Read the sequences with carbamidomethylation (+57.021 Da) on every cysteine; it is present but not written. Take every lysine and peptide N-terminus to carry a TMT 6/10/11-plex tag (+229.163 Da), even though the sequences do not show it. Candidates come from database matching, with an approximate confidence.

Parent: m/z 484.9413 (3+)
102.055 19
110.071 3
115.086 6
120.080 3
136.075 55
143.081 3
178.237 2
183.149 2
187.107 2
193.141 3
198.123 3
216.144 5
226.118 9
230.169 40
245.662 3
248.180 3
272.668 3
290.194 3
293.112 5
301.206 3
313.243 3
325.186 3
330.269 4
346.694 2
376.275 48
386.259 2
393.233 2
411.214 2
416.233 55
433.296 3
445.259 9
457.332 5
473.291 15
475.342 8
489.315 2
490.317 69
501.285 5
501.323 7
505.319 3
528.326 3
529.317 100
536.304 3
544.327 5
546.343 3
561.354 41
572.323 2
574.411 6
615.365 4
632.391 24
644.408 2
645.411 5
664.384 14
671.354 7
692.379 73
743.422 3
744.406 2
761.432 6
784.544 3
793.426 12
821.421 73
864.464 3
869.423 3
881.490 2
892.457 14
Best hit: ADLYEAANK
ID confidence: 0.99
Alternative assignments: none
PTMs: only the fixed ones
Theoretical neutral mass: 1451.8026 Da
Precursor mass error: -0.4 ppm
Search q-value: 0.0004
Species: Felis catus
Observed mass: 1451.802 Da
Annotated peaks:
102.055 19 E immonium
110.071 3 ?
115.086 6 internal AA-CO
120.080 3 ?
136.075 55 Y immonium
143.081 3 internal AA
178.237 2 ?
183.149 2 ?
187.107 2 ?
193.141 3 ?
198.123 3 ?
216.144 5 ?
226.118 9 ?
230.169 40 cleaved tag
245.662 3 y2^2
248.180 3 ?
272.668 3 y3-NH3^2
290.194 3 ?
293.112 5 internal YE
301.206 3 b1
313.243 3 ?
325.186 3 ?
330.269 4 ?
346.694 2 ?
376.275 48 y1
386.259 2 ?
393.233 2 ?
411.214 2 ?
416.233 55 b2
433.296 3 ?
445.259 9 ?
457.332 5 ?
473.291 15 y2-NH3
475.342 8 ?
489.315 2 ?
490.317 69 y2
501.285 5 ?
501.323 7 a3
505.319 3 ?
528.326 3 ?
529.317 100 b3
536.304 3 ?
544.327 5 y3-NH3
546.343 3 ?
561.354 41 y3
572.323 2 ?
574.411 6 ?
615.365 4 y4-NH3
632.391 24 y4
644.408 2 ?
645.411 5 ?
664.384 14 a4
671.354 7 ?
692.379 73 b4
743.422 3 y5-H2O
744.406 2 y5-NH3
761.432 6 y5
784.544 3 ?
793.426 12 a5
821.421 73 b5
864.464 3 a6
869.423 3 ?
881.490 2 ?
892.457 14 b6

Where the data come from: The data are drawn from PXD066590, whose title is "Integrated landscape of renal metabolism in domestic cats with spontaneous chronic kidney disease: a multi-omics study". The specimen is from Felis catus. Experimental condition: material: kidney cortex. The proteins underwent trypsin digestion. Spectra were acquired on Orbitrap Fusion Lumos.